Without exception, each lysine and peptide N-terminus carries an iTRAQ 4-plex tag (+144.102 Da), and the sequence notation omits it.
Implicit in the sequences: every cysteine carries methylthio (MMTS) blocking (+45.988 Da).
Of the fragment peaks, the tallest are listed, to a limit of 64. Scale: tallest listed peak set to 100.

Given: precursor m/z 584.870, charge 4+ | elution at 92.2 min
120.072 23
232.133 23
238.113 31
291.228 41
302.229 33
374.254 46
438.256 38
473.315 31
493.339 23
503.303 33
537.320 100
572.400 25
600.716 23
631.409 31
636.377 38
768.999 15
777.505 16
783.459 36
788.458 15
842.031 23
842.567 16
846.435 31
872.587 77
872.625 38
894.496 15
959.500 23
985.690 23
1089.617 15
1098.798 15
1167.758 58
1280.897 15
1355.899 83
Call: KTLLQILSLGPTFVVM[+15.9949]K
Confidence in the match: strong, 90%
Calculated mass: 2335.4278 Da; Explained intensity: 56%; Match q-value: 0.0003; Neutral mass: 2335.451 Da
Peak annotations:
y2: 438.26
y3: 537.32
y4: 636.38
y5: 783.46
b5: 872.59
b6: 985.69
b6(2+): 493.34
b10: 1355.90
b12(2+): 777.51
y2-CH4SO: 374.25
y13-NH3(2+): 788.46
b8-H2O: 1167.76
b12-NH3(2+): 769.00
b13-H2O(2+): 842.03

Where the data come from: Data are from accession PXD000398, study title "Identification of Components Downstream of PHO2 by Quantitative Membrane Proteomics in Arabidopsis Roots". Sample: Arabidopsis thaliana. Sample details: material: root; fraction: SCX fraction 48. Protease: trypsin. Note that the instrument was TripleTOF 5600.